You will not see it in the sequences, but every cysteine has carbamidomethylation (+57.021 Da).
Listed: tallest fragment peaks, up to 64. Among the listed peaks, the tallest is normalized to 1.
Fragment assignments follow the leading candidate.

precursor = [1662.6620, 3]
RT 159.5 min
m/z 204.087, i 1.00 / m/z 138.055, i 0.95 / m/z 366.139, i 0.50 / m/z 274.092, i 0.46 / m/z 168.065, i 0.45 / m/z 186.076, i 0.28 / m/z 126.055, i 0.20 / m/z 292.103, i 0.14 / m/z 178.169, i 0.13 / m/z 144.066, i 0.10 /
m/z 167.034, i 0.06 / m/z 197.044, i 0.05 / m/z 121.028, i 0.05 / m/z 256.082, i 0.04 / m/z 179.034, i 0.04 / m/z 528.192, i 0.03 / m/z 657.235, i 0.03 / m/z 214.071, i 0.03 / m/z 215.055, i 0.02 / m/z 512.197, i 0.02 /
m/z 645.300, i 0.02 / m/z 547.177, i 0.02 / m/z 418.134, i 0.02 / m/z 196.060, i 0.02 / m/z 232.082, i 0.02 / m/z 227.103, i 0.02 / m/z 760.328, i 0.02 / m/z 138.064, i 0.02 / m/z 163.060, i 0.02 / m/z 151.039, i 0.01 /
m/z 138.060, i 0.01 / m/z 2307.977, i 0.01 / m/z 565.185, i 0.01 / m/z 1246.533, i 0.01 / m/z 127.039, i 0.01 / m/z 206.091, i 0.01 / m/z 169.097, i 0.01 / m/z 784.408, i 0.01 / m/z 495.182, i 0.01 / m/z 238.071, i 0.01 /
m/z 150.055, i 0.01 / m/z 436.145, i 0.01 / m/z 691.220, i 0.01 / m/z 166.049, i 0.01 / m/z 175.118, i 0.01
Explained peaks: none
Candidates, best first: no reliable match
Observed mass: 4984.964 Da

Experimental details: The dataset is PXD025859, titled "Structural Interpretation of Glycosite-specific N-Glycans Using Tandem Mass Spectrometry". Conditions of this sample: organism: Mus musculus; material: brain; treatment: untreated; extract: C18 desalting, MAX then HILIC glycopeptide enrichment. The digestion used trypsin. Instrument: Orbitrap Fusion Lumos, HCD.